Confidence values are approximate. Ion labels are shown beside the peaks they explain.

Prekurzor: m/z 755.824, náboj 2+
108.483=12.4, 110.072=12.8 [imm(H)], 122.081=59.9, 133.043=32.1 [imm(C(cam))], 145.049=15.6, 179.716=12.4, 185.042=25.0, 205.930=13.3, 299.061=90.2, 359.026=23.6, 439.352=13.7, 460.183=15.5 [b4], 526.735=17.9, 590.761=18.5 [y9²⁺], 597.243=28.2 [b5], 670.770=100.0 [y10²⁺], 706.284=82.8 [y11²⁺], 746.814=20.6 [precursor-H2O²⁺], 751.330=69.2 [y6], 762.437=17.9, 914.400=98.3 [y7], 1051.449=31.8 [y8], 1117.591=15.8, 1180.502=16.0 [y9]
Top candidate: VAC[Carbamidomethyl]EHYEENFGR - firm, 99%
Elemental formula: C64H91N19O22S | Theoretical neutral mass: 1509.6307 Da | Protein: Sll0735 protein (sll0735, P74630) | Protein positions: 169-180 | Organism: Synechocystis sp. | Observed mass: 1509.633 Da | Residues the ladder does not order: E7-R12

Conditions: The sample analysed here came from Synechocystis sp. PCC 6803 substr. GT-S. Conditions of this sample: treatment: BS3 chemical cross-linking. Protease used: trypsin. What were the spectra measured on? Q Exactive HF.